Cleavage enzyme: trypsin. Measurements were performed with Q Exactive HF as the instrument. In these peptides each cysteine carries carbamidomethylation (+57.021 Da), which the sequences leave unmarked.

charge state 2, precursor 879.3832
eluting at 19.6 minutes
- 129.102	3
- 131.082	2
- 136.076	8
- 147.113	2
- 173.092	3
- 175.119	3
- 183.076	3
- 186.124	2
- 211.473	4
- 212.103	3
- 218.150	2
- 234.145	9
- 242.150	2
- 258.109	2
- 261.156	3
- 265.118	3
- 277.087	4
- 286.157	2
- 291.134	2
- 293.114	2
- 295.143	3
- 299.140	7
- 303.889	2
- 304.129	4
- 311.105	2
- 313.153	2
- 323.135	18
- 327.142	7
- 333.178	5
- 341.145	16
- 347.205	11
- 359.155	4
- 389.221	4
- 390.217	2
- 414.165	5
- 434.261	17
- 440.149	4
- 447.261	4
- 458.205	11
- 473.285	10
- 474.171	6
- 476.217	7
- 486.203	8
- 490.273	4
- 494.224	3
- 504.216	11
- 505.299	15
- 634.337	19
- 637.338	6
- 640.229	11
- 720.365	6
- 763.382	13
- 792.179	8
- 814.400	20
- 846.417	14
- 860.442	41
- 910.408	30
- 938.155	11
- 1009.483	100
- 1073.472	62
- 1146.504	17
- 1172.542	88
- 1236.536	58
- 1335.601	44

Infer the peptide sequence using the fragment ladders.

With m/z 879.3832 and charge 2+, the precursor has a neutral mass of 1756.752 Da.

y ladder, read from the C-terminal end, beginning with water plus a proton (19.018):
y1 147.113: +128.095 = K
y2 234.145: +87.032 = S
y4 434.261: +200.116 = possibly L/I + S, or T + V (order not shown)
y5 505.299: +71.038 = A
y6 634.337: +129.038 = E
y7 763.382: +129.045 = E
y8 910.408: +147.026 = M(+15.99)
y9 1073.472: +163.064 = Y
y10 1236.536: +163.064 = Y
MH+ - last y ion: 521.22 = an open gap

Here is the b series, read from the N-terminus and starting from a proton (1.007):
b ion 258.109: +257.102 = possibly A + W, or C(+57.02) + P, or E + Q (order not shown)
b ion 359.155: +101.046 = T

From b 359.155, y 1236.536 and the neutral mass: 163.08 = Y

The steps fix (257.102 Da)TYYYM[+15.9949]EEA(200.116 Da)SK, where a mass stands for residues that they leave open.

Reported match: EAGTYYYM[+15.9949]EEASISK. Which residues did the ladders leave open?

- EAG: calculated 257.101, observed 257.102
- SI: calculated 200.116, observed 200.116
Calculated mass 1756.750 Da; observed 1756.752 Da.

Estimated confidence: very high, 99%
Peak labels: y1-18 129.102, immonium Y 136.076, y1 147.113, a2 173.092, b2-18 183.076, y2 234.145, b3 258.109, b4-18 341.145, b4 359.155, y4 434.261, internal YM[+15.9949]E 440.149, internal YYM[+15.9949] 474.171, b5-18 504.216, y5 505.299, y6 634.337, y7 763.382, y8-64 846.417, y8 910.408, y9-64 1009.483, y9 1073.472, y10-64 1172.542, y10 1236.536, y11-64 1335.601